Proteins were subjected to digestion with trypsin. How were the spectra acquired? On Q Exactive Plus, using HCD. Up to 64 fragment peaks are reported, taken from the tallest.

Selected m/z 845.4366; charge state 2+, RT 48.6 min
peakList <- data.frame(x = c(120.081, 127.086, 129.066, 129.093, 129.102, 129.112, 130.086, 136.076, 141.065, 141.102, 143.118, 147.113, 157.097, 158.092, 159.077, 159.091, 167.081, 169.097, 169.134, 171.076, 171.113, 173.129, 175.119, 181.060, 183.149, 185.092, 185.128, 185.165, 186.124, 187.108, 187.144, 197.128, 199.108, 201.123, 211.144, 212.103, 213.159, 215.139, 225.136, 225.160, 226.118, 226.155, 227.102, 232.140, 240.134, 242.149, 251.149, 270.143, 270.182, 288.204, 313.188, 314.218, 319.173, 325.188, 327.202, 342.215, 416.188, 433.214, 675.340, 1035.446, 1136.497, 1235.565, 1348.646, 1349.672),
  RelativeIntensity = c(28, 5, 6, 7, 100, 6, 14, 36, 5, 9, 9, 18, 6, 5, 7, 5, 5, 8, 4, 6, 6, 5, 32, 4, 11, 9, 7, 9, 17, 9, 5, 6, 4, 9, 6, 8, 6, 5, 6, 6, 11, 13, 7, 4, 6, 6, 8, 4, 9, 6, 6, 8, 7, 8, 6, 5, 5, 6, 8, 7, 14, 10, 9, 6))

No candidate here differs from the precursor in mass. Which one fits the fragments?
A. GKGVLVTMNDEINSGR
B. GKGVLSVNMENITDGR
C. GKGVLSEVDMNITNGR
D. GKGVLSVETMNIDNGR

A: GKGVLVTMNDEINSGR. Counting the matched b and y ions gives 11 for A, 7 for B, 6 for C and 6 for D.

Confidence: 0.99
Annotation:
immonium R	129.112
y1-NH3	158.092
b2-NH3	169.097
y1	175.119
b2	186.124
b3-H2O	225.136
b3-NH3	226.118
y2	232.140
int GVL	270.182
a4	314.218
y3	319.173
b4-NH3	325.188
b4	342.215
y4-NH3	416.188
y4	433.214
y6	675.340
y9	1035.446
y10	1136.497
y11	1235.565
y12	1348.646